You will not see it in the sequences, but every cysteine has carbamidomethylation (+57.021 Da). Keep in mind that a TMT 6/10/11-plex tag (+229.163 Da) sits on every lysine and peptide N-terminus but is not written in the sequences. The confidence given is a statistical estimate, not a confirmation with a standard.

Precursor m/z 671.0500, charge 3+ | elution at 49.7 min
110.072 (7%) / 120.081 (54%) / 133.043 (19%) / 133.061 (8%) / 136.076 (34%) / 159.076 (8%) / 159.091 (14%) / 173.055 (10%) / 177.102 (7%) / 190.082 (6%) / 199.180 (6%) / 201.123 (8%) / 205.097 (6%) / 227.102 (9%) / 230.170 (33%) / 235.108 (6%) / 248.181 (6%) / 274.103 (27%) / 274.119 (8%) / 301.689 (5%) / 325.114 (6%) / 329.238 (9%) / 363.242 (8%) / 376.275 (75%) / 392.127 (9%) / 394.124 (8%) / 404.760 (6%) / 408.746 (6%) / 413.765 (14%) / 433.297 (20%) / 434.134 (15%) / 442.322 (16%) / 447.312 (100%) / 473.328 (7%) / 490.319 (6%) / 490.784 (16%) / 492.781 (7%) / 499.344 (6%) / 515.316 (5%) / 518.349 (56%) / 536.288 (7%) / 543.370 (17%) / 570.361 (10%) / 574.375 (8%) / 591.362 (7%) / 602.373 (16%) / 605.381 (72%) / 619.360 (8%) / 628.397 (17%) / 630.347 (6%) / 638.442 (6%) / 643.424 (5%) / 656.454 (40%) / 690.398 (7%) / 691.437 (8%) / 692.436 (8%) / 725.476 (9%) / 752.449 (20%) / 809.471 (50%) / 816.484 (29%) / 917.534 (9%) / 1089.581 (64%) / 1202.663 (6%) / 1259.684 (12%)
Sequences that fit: {"VITLCTGDIGFSAAK": 0.99}
PTMs: only the fixed ones
Elemental formula: C84[13C]8H153N19[15N]2O26S
Calculated mass: 2010.1225 Da
Error: +2.8 ppm
Bond coverage: 13 of 14
Protein match: Serine--tRNA ligase (serS, A0A6P1ZL60)
Position in protein: 319-333
Organism: Oceanidesulfovibrio marinus
Neutral mass: 2010.128 Da
Residues the ladder does not order: G7-D8
Identified fragments:
120.081	immonium F
133.043	immonium C(cam)
159.076	int(TG)
173.055	int(GD)
177.102	int(GF-CO)
205.097	int(GF)
230.170	tag ion
235.108	int(FS)
274.103	int(TGD)
329.238	b1
376.275	y1
434.134	int(CTGD)
442.322	b2
447.312	y2
518.349	y3
543.370	b3
605.381	y4
638.442	b4-H2O
656.454	b4
752.449	y5
809.471	y6
816.484	b5
917.534	b6
1089.581	b8
1202.663	b9
1259.684	b10

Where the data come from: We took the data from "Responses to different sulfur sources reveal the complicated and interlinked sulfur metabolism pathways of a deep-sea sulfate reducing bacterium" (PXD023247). Taxon: Oceanidesulfovibrio marinus. Protein cleavage by trypsin. Acquisition: HCD on Q Exactive Plus.